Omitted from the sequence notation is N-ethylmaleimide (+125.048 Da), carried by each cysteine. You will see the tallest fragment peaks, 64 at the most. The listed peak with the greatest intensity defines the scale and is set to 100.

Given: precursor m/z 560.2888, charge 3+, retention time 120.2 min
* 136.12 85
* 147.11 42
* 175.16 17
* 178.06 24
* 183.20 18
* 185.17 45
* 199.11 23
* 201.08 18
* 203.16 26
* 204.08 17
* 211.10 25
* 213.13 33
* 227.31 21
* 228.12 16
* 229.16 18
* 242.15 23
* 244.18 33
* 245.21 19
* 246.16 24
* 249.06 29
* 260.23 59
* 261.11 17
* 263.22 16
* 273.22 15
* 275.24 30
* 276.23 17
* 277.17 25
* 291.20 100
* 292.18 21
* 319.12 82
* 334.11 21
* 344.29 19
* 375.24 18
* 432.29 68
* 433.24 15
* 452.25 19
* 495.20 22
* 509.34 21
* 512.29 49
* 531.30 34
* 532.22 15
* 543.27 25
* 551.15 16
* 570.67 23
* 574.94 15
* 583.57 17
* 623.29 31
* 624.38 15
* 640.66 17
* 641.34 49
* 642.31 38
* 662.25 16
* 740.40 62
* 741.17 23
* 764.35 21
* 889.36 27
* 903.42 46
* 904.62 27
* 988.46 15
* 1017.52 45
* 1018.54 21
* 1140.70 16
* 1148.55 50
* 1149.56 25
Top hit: (+42.01)-IYIVMNYVEHDLK - probable
Modifications: acetylation on the N-terminus
Molecular formula: C78H119N17O22S
Theoretical neutral mass: 1677.8436 Da
Cleavages seen: 11 of 12
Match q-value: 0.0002
Observed mass: 1677.845 Da
Residues the ladder does not order: I1-Y2
Assigned peaks: 136.12 imm(Y), 147.11 y1, 242.15 y2-H2O, 260.23 y2, 291.20 a2, 319.12 b2, 375.24 y3, 432.29 b3, 433.24 b3 13C, 452.25 y7++, 509.34 y8++, 512.29 y4, 531.30 b4, 532.22 b4 13C, 574.94 y9++, 623.29 y5-H2O, 641.34 y5, 662.25 b5, 740.40 y6, 903.42 y7, 1017.52 y8, 1018.54 y8 13C, 1148.55 y9, 1149.56 y9 13C

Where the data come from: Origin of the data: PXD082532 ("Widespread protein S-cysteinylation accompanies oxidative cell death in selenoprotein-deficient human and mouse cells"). Organisms in this study: Homo sapiens and Mus musculus. The sample: extract: in-gel tryptic digest. Digestion: trypsin. Instrument used: Orbitrap Fusion Lumos. Fragmentation used: HCD. Fragment masses are of low resolution, good to about 0.5 m/z.